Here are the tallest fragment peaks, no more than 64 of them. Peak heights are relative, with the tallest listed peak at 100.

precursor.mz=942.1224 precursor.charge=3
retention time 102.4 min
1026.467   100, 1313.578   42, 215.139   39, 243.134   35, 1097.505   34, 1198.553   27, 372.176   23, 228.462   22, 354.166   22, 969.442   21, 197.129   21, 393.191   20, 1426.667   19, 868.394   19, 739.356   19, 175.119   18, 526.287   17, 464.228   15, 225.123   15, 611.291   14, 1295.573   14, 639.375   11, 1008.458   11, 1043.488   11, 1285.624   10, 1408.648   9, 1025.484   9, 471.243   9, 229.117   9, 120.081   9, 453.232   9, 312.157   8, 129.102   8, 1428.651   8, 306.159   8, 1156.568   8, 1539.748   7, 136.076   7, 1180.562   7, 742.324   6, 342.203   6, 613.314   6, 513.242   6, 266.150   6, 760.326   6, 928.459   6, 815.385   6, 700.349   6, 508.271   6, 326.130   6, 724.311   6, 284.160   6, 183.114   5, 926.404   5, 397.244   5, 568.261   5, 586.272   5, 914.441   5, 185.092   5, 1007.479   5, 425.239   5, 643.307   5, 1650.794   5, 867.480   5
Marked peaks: 120.081 (immonium F) | 175.119 (y1) | 185.092 (internal SP) | 215.139 (a2) | 225.123 (b2-18) | 229.117 (internal EV) | 243.134 (b2) | 266.150 (internal PSV-18) | 284.160 (internal PSV) | 306.159 (y2) | 342.203 (internal IEV) | 354.166 (b3-18) | 372.176 (b3) | 393.191 (y3) | 397.244 (internal PSVL) | 453.232 (b4-18) | 464.228 (y4) | 471.243 (b4) | 526.287 (internal PSVLE) | 568.261 (b5-18) | 586.272 (b5) | 611.291 (y5) | 639.375 (internal PSVLEI) | 739.356 (y6) | 742.324 (b7-18) | 868.394 (y7) | 926.404 (b9-18) | 969.442 (y8) | 1008.458 (y9-18) | 1025.484 (b10-18) | 1026.467 (y9) | 1043.488 (b10) | 1097.505 (y10) | 1156.568 (b11) | 1198.553 (y11) | 1285.624 (b12) | 1295.573 (y12-18) | 1313.578 (y12) | 1408.648 (y13-18) | 1426.667 (y13) | 1539.748 (y14)
Proposed sequence: EIEVDSSPSVLEILDTAGTEQFASMR
Certainty: very strong, 99%
Close rivals: n/a
Modified residues: none; Calculated monoisotopic mass: 2823.3484 Da; Mass error: -1.1 ppm; Bond coverage: 20 of 25; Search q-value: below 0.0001; Observed mass: 2823.345 Da; Residues the ladder does not order: E1-I2, S6-V10

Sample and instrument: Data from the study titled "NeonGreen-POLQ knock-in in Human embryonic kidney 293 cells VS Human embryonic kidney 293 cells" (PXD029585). Sample from Homo sapiens. Sample details: strain: HEK-293T; material: nuclear extract; extract: mNeonGreen-Trap immunoprecipitation. The protein sample was treated with trypsin for digestion. Acquisition details: instrument Orbitrap Exploris 480, fragmentation HCD.